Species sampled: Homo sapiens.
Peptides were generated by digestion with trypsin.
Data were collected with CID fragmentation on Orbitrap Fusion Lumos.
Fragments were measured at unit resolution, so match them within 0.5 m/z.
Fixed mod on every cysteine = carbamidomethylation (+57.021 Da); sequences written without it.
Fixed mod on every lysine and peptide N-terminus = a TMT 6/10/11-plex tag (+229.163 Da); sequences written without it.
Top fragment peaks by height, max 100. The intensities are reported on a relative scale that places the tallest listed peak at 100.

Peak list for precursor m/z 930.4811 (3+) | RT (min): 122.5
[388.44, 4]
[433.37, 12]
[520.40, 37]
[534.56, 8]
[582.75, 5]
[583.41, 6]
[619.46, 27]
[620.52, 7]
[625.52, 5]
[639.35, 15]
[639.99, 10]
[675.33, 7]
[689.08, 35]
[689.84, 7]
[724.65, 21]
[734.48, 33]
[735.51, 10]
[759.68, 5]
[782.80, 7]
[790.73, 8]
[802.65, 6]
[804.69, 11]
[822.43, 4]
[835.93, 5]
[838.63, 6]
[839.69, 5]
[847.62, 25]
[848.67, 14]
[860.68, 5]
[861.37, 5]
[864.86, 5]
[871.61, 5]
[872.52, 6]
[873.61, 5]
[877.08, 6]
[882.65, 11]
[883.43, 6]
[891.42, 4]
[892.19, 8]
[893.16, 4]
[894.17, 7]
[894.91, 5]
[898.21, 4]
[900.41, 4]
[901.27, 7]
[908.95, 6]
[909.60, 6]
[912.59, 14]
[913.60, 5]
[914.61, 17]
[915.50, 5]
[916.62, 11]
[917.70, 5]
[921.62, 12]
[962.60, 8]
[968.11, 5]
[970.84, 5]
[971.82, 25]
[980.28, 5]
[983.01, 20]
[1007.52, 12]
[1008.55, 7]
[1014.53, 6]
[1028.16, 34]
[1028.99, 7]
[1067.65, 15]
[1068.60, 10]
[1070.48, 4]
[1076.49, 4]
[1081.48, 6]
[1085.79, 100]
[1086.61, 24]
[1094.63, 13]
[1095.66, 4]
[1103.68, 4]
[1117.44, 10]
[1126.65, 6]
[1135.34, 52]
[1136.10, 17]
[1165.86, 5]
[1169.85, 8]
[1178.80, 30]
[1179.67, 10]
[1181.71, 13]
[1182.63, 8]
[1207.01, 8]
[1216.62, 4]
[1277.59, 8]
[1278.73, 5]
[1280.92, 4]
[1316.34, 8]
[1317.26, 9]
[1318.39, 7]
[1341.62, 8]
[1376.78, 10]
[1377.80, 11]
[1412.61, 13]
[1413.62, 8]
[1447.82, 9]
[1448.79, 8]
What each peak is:
y2	433.37
y3	520.40
y4	619.46
y5	734.48
y6	847.62
y8	1094.63
y9	1181.71
y10	1341.62
y11	1412.61
b6	1067.65
b6++	534.56
b8++	639.35
b9	1376.78
b9++	689.08
b10	1447.82
b10++	724.65
b11++	804.69
b14++	971.82
b15++	1028.16
b16++	1085.79
b17++	1135.34
b18++	1178.80
b5-NH3	921.62
b13-H2O++	882.65
b14-H2O++	962.60
y7 or y16++	1007.52
y4 M+1	620.52
y5 M+1	735.51
y6 M+1	848.67
b6 M+1	1068.60
y8 M+1	1095.66
y9 M+1	1182.63
b9 M+1	1377.80
y11 M+1	1413.62
b10 M+1	1448.79
Best candidate: FRIEYEPLVACSSCLDVSGK picked at isotope +1 [highly likely, 85%]
PTMs: only the fixed ones | Chemical formula: C117[13C]8H200N28[15N]2O37S2 | Explained intensity: 60% | Backbone bonds with an ion: 11 of 19 | Source protein: Nibrin (NBN, O60934) | Protein positions: 106-125 | Organism: Homo sapiens | Order not shown by the fragments: F1-E6, P7-L8, S13-C14, G19-K20